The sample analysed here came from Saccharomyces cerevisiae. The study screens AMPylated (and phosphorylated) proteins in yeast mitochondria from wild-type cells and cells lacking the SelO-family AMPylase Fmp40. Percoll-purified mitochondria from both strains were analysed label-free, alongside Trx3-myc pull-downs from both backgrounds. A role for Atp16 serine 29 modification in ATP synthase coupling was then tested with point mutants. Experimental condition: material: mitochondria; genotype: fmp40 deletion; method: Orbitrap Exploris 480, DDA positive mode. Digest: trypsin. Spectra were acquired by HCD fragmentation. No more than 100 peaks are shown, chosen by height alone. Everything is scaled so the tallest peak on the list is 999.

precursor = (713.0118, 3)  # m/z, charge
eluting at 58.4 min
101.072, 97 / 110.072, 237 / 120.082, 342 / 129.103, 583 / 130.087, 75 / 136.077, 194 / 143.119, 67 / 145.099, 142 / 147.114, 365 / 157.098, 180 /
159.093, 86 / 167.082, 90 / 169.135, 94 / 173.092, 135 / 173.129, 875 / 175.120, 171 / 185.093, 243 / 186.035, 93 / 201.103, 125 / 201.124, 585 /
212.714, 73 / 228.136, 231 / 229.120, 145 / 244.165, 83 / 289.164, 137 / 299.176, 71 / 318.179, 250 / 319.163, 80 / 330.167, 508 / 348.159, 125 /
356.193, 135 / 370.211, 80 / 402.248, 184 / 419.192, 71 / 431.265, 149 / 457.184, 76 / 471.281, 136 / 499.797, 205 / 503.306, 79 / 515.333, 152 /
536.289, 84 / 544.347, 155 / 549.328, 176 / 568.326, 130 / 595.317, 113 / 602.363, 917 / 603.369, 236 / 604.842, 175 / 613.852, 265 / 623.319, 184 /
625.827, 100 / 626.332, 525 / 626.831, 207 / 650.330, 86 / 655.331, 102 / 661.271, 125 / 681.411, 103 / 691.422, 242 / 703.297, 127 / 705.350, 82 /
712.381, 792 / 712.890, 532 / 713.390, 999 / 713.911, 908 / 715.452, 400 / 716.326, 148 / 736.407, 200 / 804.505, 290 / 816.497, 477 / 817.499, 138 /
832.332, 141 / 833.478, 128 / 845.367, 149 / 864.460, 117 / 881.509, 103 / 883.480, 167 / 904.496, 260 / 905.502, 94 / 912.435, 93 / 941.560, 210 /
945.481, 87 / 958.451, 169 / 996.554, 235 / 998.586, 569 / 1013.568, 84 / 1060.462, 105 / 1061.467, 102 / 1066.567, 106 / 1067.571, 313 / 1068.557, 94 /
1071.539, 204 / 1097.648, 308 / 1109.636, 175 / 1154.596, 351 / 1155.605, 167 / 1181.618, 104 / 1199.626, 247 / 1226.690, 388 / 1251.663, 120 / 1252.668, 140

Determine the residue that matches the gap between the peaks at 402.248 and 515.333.
Gap: 113.085 | Match: leucine or isoleucine (L/I) | Residue mass: 113.084

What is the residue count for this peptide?
18 residues long.

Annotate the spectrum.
[(175.120, "y1 +R"), (289.164, "y2 +N"), (402.248, "y3 +I"), (515.333, "y4 +L"), (602.363, "y5 +S"), (715.452, "y6 +L"), (816.497, "y7 +T"), (703.297, "b6"), (832.332, "b7 +E"), (1060.462, "b9 +LD"), (169.135, "a2"), (603.369, "y5 iso1"), (817.499, "y7 iso1"), (1061.467, "b9 iso1")]

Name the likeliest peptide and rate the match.
VPM(ox)TEEELDNM(ox)TLSLINR (0.99)